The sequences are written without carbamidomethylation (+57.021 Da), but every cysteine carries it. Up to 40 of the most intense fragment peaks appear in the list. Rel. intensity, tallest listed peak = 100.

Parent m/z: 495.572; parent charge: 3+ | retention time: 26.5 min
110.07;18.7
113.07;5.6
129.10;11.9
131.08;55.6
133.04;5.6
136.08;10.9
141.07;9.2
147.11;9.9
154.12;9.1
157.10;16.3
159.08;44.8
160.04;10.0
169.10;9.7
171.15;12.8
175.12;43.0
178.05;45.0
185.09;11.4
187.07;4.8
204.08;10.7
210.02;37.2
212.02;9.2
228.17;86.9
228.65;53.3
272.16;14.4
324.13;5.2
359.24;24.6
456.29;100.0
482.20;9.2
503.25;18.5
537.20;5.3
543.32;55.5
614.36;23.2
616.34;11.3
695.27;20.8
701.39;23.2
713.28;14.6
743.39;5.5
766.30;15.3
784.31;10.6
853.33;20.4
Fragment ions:
  175.12 y1
  359.24 y3
  456.29 y4
  228.65 y4++
  543.32 y5
  272.16 y5++
  614.36 y6
  701.39 y7
  159.08 b2
  482.20 b5
  713.28 b8
  784.31 b9
  141.07 b2-H2O
  695.27 b8-H2O
  766.30 b9-H2O
  853.33 b10-H2O
  131.08 a2
  157.10 internal SP-CO
  169.10 internal PA
  185.09 internal SP
  187.07 internal AD
  324.13 internal ADH
  110.07 imm(H)
Best candidate: SAADHSGSASASPALR, probability 0.99
Formula: C59H97N21O24
Theoretical neutral mass: 1483.7015 Da
Bonds covered: 9 of 15
Observed mass: 1483.694 Da

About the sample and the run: The study purifies postsynaptic density lattices from rat forebrain synaptic plasma membranes using different octylglucoside detergent concentrations, giving enriched-type and lean-type preparations. Shotgun proteomics of detergent-soluble and insoluble fractions identifies a minimum essential cytoskeleton, tubulin-based, and associated non-essential proteins. Sample details: organism: Rattus norvegicus. Protein cleavage by trypsin. Fragmentation by HCD; spectra measured on Q Exactive.